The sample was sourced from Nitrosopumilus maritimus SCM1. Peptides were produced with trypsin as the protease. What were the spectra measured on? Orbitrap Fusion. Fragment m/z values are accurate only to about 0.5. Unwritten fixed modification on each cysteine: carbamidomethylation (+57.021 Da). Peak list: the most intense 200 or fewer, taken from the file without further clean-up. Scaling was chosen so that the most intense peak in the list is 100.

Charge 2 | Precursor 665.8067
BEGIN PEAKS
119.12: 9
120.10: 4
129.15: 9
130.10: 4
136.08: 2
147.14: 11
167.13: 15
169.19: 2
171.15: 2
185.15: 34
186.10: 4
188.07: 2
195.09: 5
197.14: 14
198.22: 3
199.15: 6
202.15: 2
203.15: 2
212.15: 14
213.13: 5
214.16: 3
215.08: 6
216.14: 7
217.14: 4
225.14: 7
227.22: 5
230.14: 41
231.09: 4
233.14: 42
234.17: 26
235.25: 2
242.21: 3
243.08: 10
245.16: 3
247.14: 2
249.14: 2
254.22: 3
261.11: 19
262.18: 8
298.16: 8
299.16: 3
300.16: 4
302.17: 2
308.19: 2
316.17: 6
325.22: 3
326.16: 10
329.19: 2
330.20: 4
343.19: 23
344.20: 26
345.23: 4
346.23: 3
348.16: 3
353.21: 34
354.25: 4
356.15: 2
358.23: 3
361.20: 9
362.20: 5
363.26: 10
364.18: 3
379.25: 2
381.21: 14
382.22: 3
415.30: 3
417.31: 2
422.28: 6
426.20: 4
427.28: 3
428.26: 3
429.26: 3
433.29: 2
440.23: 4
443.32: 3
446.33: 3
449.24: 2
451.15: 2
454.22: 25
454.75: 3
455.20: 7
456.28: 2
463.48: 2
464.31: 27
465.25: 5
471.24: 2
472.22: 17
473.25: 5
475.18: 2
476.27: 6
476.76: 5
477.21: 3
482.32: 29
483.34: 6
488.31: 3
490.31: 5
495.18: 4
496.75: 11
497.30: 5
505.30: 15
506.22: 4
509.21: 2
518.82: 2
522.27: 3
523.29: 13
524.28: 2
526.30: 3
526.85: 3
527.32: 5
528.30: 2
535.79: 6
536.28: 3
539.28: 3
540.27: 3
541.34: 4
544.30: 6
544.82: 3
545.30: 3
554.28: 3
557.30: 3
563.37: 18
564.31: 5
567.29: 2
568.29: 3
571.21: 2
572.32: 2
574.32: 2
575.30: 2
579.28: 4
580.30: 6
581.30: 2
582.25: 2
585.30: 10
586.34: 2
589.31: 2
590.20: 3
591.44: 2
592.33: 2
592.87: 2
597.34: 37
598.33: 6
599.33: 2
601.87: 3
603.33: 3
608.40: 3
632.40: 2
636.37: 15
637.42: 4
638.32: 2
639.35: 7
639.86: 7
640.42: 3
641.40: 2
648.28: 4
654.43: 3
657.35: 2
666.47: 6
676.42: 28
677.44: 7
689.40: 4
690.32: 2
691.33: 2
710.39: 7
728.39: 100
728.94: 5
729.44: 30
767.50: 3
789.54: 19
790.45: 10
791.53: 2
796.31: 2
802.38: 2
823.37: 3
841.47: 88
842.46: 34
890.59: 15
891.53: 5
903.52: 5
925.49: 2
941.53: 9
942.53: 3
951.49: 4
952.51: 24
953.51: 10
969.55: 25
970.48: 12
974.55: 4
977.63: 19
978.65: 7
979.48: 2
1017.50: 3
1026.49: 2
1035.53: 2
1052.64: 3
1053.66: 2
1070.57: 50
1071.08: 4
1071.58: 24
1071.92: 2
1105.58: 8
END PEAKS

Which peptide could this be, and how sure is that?
EMTQIMDTFSK - near certain

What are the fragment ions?
y1-H2O (129.15), y1 (147.14), y2-H2O (216.14), a2 (233.14), y2 (234.17), b2-H2O (243.08), b2 (261.11), b3-H2O (344.20), y3-H2O (363.26), y3 (381.21), y3 M+1 (382.22), y4-H2O (464.31), b4-H2O (472.22), y4 (482.32), y4 M+1 (483.34), b4 (490.31), y5-H2O (579.28), b5-H2O (585.30), y5 (597.34), y5 M+1 (598.33), b5 (603.33), y6-H2O (710.39), y6 (728.39), y7 (841.47), y7 M+1 (842.46), y8-H2O (951.49), y8-NH3 (952.51), y8-NH3 M+1 (953.51), y8 (969.55), y8 M+1 (970.48), y9 (1070.57)